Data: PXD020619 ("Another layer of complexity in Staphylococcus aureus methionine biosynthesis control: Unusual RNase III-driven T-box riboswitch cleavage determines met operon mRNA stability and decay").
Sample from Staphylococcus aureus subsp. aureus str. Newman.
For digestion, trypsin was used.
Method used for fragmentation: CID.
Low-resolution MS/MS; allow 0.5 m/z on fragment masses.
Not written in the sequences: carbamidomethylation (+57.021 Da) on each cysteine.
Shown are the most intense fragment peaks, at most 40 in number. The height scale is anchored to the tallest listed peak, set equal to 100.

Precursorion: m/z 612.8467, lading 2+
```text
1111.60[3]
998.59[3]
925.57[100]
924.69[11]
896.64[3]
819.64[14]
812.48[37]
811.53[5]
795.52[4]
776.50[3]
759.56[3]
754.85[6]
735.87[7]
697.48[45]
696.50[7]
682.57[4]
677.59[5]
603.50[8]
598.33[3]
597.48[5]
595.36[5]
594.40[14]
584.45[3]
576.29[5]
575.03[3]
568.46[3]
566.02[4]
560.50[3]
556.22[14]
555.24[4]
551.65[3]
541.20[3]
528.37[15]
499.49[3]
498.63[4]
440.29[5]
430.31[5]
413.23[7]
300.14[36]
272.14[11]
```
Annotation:
430.31,y(4)
697.48,y(7)
812.48,y(8)
925.57,y(9)
1111.60,y(10)
556.22,y(10)^2
300.14,b(2)
528.37,b(4)
795.52,b(7)
597.48,a(5)
272.14,a(2) or y(5)^2
Proposed peptides:
* IWLDPGIGFAK[Label:13C(6)15N(2)], very high
Modified residues: a heavy SILAC label on K11
Monoisotopic mass: 1223.6794 Da
Precursor error: -0.4 ppm
Share of listed intensity explained: 65%
Cleavages seen: 5 of 10
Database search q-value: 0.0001